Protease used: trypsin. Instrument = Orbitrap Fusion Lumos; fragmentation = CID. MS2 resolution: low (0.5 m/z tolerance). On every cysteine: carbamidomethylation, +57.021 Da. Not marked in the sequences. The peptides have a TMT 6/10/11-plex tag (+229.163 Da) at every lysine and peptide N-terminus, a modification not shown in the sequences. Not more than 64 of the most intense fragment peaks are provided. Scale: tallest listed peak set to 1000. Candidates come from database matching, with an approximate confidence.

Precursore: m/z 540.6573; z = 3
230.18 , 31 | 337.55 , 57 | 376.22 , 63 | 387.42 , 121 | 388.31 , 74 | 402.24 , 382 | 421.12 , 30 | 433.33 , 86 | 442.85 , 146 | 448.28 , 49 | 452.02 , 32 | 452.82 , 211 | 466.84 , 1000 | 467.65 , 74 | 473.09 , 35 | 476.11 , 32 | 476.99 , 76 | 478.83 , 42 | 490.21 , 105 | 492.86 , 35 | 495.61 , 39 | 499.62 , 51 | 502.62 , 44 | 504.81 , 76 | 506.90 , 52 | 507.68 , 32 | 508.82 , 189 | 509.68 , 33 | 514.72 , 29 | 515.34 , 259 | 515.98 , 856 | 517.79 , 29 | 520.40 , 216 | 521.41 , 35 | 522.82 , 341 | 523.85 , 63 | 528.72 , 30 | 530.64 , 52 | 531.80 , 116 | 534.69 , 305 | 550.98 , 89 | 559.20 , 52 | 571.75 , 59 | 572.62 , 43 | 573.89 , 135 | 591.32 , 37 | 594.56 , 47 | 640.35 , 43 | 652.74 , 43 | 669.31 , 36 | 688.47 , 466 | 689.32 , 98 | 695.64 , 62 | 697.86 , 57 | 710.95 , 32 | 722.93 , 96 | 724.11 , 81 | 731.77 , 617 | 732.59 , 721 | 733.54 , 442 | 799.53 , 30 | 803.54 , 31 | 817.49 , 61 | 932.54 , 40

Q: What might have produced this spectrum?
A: SKEEPASGK 0.99

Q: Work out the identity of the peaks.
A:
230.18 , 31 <n/a> | 337.55 , 57 <n/a> | 376.22 , 63 <y1> | 387.42 , 121 <n/a> | 388.31 , 74 <n/a> | 402.24 , 382 <b3²⁺> | 421.12 , 30 <n/a> | 433.33 , 86 <y2> | 442.85 , 146 <n/a> | 448.28 , 49 <n/a> | 452.02 , 32 <n/a> | 452.82 , 211 <n/a> | 466.84 , 1000 <b4²⁺> | 467.65 , 74 <n/a> | 473.09 , 35 <n/a> | 476.11 , 32 <n/a> | 476.99 , 76 <n/a> | 478.83 , 42 <n/a> | 490.21 , 105 <n/a> | 492.86 , 35 <n/a> | 495.61 , 39 <n/a> | 499.62 , 51 <n/a> | 502.62 , 44 <n/a> | 504.81 , 76 <n/a> | 506.90 , 52 <n/a> | 507.68 , 32 <n/a> | 508.82 , 189 <n/a> | 509.68 , 33 <n/a> | 514.72 , 29 <n/a> | 515.34 , 259 <b5²⁺> | 515.98 , 856 <n/a> | 517.79 , 29 <n/a> | 520.40 , 216 <y3> | 521.41 , 35 <y3 isotope> | 522.82 , 341 <n/a> | 523.85 , 63 <n/a> | 528.72 , 30 <n/a> | 530.64 , 52 <n/a> | 531.80 , 116 <n/a> | 534.69 , 305 <parent-H2O³⁺> | 550.98 , 89 <b6²⁺> | 559.20 , 52 <n/a> | 571.75 , 59 <n/a> | 572.62 , 43 <n/a> | 573.89 , 135 <n/a> | 591.32 , 37 <y4> | 594.56 , 47 <b7²⁺> | 640.35 , 43 <n/a> | 652.74 , 43 <n/a> | 669.31 , 36 <n/a> | 688.47 , 466 <y5> | 689.32 , 98 <y5 isotope> | 695.64 , 62 <n/a> | 697.86 , 57 <n/a> | 710.95 , 32 <n/a> | 722.93 , 96 <n/a> | 724.11 , 81 <n/a> | 731.77 , 617 <n/a> | 732.59 , 721 <n/a> | 733.54 , 442 <n/a> | 799.53 , 30 <n/a> | 803.54 , 31 <b3> | 817.49 , 61 <y6> | 932.54 , 40 <b4>

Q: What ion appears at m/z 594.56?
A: Identity of m/z 594.56: b7²⁺ - the first 7 residues (SKEEPAS), charge 2+.

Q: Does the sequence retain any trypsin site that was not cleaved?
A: Cleavage was missed after K2, for a total of 1.

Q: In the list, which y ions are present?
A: y1, y2, y3, y4, y5 and y6.

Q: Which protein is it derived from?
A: Eukaryotic translation initiation factor 4E transporter (EIF4ENIF1, Q9NRA8), residues 712 to 720.